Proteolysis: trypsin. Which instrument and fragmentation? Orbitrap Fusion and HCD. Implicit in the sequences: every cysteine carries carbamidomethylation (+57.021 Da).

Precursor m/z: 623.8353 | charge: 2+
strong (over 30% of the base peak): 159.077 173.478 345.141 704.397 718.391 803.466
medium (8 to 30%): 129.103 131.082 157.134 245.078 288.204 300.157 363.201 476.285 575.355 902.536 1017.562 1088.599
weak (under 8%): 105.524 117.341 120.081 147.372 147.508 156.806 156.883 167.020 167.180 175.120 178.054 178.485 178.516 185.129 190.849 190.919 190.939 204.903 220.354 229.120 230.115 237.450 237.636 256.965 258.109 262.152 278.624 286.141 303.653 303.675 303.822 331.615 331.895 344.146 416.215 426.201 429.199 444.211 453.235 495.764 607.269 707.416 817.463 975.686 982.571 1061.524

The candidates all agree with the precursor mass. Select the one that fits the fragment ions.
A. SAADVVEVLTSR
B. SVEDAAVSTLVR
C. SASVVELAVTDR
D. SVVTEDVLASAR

A

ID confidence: 99%
Marked peaks: 175.12: y1+ +R, 262.15: y2+ +S, 363.20: y3+ +T, 476.29: y4+ +L, 575.36: y5+ +V, 704.40: y6+ +E, 803.47: y7+ +V, 902.54: y8+ +V, 1017.56: y9+ +D, 1088.60: y10+ +A, 159.08: b2+ +SA, 230.12: b3+ +A, 345.14: b4+ +D, 444.21: b5+ +V, 426.20: b5-H2O+, 131.08: a2+, 416.22: a5+, 229.12: VE internal, 258.11: AAD internal, 286.14: ADV internal
Probable second peptide in the scan: ALDEVPAFDLR, charge 2, m/z 623.33; its peaks: 185.13: b2+, 288.20: y2+, 300.16: b3+, 429.20: b4+, 718.39: y6+, 817.46: y7+